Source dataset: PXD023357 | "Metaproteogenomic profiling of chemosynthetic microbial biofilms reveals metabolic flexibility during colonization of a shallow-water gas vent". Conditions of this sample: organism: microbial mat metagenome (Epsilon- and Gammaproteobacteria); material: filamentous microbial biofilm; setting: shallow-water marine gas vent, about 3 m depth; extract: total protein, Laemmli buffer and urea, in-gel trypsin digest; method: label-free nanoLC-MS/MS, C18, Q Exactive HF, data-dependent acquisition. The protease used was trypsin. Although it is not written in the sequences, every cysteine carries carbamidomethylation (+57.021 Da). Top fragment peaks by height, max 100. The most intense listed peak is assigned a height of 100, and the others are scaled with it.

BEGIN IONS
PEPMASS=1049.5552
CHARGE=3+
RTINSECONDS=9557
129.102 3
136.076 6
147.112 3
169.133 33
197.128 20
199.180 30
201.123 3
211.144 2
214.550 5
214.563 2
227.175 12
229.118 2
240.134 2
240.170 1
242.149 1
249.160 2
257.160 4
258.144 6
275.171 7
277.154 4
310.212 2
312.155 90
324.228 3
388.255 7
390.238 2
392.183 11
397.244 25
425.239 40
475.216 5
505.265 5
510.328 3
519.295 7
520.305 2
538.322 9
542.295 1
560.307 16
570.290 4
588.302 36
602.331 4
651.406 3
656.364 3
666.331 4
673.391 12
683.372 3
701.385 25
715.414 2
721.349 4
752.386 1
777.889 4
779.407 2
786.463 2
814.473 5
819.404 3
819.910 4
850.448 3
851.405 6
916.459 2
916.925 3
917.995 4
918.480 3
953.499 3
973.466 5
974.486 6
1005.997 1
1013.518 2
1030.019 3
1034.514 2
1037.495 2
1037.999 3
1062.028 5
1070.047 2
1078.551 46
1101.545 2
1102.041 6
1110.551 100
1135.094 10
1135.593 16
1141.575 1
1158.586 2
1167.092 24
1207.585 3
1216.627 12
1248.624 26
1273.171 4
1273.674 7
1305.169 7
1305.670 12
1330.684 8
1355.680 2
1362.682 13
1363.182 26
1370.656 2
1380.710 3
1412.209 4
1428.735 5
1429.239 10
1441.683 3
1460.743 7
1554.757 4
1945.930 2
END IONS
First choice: IIPVDIYLPGCAPRPETLQYALM(ox)MLQK
Match confidence: 0.98
Other possibilities: none in contention
Molecular formula: C143H232N34O39S3 | Theoretical neutral mass: 3145.6378 Da | Precursor mass error: +1.9 ppm | Precursor neutral mass: 3145.644 Da | Stretches of unproven order: G10-C11, A12-L18
Assignments:
m/z 129.102: y1-H2O
m/z 136.076: imm Y
m/z 147.112: y1
m/z 199.180: a2
m/z 227.175: b2
m/z 257.160: y2-H2O
m/z 258.144: y2-NH3
m/z 275.171: y2
m/z 310.212: int(IPV)
m/z 312.155: int(PVD)
m/z 324.228: b3
m/z 388.255: y3
m/z 390.238: int(IYL)
m/z 392.183: int(DIY)
m/z 425.239: int(IPVD)
m/z 505.265: int(DIYL)
m/z 510.328: a5
m/z 519.295: y4
m/z 538.322: b5
m/z 588.302: int(PVDIY)
m/z 602.331: y5-CH4SO
m/z 651.406: b6
m/z 666.331: y5
m/z 701.385: int(PVDIYL)
m/z 715.414: y6-CH4SO
m/z 779.407: y6
m/z 814.473: b7
m/z 850.448: y7
m/z 953.499: y16 2+
m/z 1013.518: y8
m/z 1030.019: y18-CH4SO 2+
m/z 1062.028: y18 2+
m/z 1078.551: y19-CH4SO 2+
m/z 1101.545: y19-H2O 2+
m/z 1102.041: y19-NH3 2+
m/z 1110.551: y19 2+
m/z 1135.094: y20-CH4SO 2+
m/z 1135.593: y20-CH4SO 2+ isotope
m/z 1141.575: y9
m/z 1158.586: y20-NH3 2+
m/z 1167.092: y20 2+
m/z 1216.627: y21-CH4SO 2+
m/z 1248.624: y21 2+
m/z 1273.171: y22-CH4SO 2+
m/z 1273.674: y22-CH4SO 2+ isotope
m/z 1305.169: y22 2+
m/z 1305.670: b23-H2O 2+
m/z 1330.684: y23-CH4SO 2+
m/z 1362.682: y23 2+
m/z 1363.182: y23 2+ isotope
m/z 1412.209: y24 2+
m/z 1428.735: y25-CH4SO 2+
m/z 1429.239: y25-CH4SO 2+ isotope
m/z 1460.743: y25 2+